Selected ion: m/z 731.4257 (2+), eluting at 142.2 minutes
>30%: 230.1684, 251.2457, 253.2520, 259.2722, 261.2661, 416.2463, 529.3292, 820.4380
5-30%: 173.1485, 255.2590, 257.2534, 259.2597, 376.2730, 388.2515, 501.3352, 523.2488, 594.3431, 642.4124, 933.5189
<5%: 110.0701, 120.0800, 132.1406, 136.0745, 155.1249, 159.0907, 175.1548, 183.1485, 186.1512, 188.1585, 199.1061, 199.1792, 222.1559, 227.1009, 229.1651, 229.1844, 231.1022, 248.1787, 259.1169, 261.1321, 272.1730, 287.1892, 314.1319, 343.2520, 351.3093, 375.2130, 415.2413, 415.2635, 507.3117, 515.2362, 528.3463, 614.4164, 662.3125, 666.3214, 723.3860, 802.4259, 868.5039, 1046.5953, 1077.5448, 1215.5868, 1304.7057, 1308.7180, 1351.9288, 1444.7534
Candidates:
#1 (tmt)-WIIPESMK(tmt) (0.99)
Formula: C63[13C]8H114N12[15N]2O16S | Monoisotopic mass: 1460.8467 Da | Intensity explained: 47% | Precursor neutral mass: 1460.837 Da
What each peak is: 159.0907: imm. W, 230.1684: intact tag, 314.1319: int PES, 376.2730: y1, 388.2515: a1, 416.2463: b1, 501.3352: a2, 507.3117: y2, 529.3292: b2, 594.3431: y3, 614.4164: a3, 642.4124: b3, 723.3860: y4, 802.4259: y5-H2O, 820.4380: y5, 868.5039: b5, 933.5189: y6, 1046.5953: y7

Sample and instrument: Species: Mytilus galloprovincialis. Sample details: material: oocytes; multiplexed conditions: seawater control, DMSO 1.5 M, ethylene glycol 1.5 M, each cryoprotectant with flash freezing or monitored slow freezing; fraction: 7. Proteins were cut into peptides with trypsin. The data come from LTQ Orbitrap Elite.